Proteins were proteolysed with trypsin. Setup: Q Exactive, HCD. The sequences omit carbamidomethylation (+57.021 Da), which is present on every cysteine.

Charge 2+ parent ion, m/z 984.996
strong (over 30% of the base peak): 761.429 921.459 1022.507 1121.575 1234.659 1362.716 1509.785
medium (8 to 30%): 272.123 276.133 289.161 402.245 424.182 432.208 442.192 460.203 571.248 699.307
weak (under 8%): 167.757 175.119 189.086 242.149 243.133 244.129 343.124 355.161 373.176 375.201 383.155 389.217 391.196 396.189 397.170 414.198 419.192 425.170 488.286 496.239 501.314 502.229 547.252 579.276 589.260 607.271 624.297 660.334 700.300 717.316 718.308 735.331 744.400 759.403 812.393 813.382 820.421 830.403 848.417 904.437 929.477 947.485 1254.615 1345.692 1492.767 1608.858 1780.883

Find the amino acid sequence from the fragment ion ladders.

Converting the precursor at m/z 984.996 (2+) to neutral mass gives 1967.977 Da.

y ions, from the C-terminus, starting at water plus a proton (19.018):
y1 175.119: +156.101 = R
y2 289.161: +114.042 = N
y3 402.245: +113.084 = L/I
y4 501.314: +99.069 = V
y6 761.429: +260.115 = maybe L/I + M(+15.99), or P + Y; order not shown
y7 921.459: +160.030 = C(+57.02)
y8 1022.507: +101.048 = T
y9 1121.575: +99.068 = V
y10 1234.659: +113.084 = L/I
y11 1362.716: +128.057 = Q
y12 1509.785: +147.069 = F
y13 1608.858: +99.073 = V
Intact peptide (MH+) less the final y ion: 360.13 = a gap (residues unknown)

b ladder from the N-terminus, baseline proton = 1.007:
b2 189.086: +188.079 = maybe G + M, or S + T; order not shown
b(n) 460.203: +271.117 = maybe D + R; order not shown
b(n) 607.271: +147.068 = F
b(n) 735.331: +128.060 = Q
b(n) 848.417: +113.086 = L/I
b(n) 947.485: +99.068 = V

Between the cleavages of b 189.086 and y 1608.858, by the precursor mass: 172.05 = maybe D + G; order not shown

That gives (188.079 Da)(172.05 Da)VFQLVTC(260.115 Da)VLNR; these steps do not settle the rest. L = Leu or Ile.

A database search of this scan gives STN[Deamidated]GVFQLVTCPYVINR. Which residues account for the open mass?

ST weighs 188.080, for the gap of 188.079.
N[Deamidated]G weighs 172.048, for the gap of 172.05.
PY weighs 260.116, for the gap of 260.115.
Whole peptide: calculated 1967.977 Da, measured 1967.977.

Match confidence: 99%
Fragment matches:
  175.119 y1
  189.086 b2
  242.149 internal QL
  272.123 internal N[Deamidated]GV
  276.133 internal FQ
  289.161 y2
  343.124 b4-18
  375.201 internal VFQ
  389.217 internal FQL
  402.245 y3
  419.192 internal N[Deamidated]GVF
  432.208 a5
  442.192 b5-18
  460.203 b5
  488.286 internal VFQL
  501.314 y4
  579.276 a6
  589.260 b6-18
  607.271 b6
  717.316 b7-18
  718.308 b7-17
  735.331 b7
  744.400 y6-17
  761.429 y6
  820.421 a8
  830.403 b8-18
  848.417 b8
  904.437 y7-17
  921.459 y7
  929.477 b9-18
  947.485 b9
  1022.507 y8
  1121.575 y9
  1234.659 y10
  1345.692 y11-17
  1362.716 y11
  1492.767 y12-17
  1509.785 y12
  1608.858 y13